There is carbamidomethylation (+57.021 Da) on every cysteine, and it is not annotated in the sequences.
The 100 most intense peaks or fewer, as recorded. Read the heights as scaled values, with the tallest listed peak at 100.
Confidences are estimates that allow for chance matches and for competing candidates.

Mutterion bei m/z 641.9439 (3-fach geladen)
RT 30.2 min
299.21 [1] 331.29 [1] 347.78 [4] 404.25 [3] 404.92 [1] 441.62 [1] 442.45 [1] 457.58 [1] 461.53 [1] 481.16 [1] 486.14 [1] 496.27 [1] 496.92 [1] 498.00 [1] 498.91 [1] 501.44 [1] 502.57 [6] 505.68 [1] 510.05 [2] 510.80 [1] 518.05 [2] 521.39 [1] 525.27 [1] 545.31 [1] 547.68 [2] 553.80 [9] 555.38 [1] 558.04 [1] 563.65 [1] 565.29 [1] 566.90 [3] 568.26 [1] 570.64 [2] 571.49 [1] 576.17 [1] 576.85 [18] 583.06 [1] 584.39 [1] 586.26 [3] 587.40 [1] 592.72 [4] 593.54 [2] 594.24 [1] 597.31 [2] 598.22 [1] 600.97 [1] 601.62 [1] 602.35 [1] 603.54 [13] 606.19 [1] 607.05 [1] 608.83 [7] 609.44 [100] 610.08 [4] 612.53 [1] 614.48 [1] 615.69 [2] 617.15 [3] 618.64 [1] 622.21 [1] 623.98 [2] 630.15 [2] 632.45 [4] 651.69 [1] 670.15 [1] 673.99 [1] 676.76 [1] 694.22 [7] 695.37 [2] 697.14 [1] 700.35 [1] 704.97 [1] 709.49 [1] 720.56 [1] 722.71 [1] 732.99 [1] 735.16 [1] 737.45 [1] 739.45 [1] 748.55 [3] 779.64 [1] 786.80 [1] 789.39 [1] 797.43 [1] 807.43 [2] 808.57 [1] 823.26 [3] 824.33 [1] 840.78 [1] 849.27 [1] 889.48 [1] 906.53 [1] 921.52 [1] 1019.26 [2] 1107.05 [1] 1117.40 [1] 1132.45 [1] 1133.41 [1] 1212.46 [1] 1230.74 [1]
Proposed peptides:
#1 ANS[Phospho]KSEGS[Phospho]PVLPHEPSK 75%
#2 ANSKS[Phospho]EGS[Phospho]PVLPHEPSK 20%
#3 ANS[Phospho]KS[Phospho]EGSPVLPHEPSK 5%
These differ only in where the modification sits.
Protein: Traf2 and NCK-interacting protein kinase (Tnik, P83510); Taxon: Mus musculus; Observed mass: 1922.810 Da
What each peak is (top candidate): 597.31 = y5; 694.22 = y6; 347.78 = y6++; 807.43 = y7; 502.57 = y9++; 576.85 = y10-H2O++; 823.26 = b8-H3PO4; 566.90 = b11-H3PO4++; 748.55 = b14-H3PO4++; 609.44 = prec-H3PO4+++; 598.22 = y5 iso1; 695.37 = y6 iso1; 808.57 = y7 iso1; 824.33 = b8-H3PO4 iso1

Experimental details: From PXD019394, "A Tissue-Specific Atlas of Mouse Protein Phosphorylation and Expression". organism=Mus musculus. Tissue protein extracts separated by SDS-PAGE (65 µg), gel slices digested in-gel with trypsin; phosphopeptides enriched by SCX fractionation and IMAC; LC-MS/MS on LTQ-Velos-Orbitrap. The sample: run type: fraction series; material: testis; extract: phosphopeptides, SCX-IMAC enrichment; fraction: 9. Proteolytic enzyme: trypsin. Acquired with CID fragmentation. MS2 resolution: low (0.5 m/z tolerance).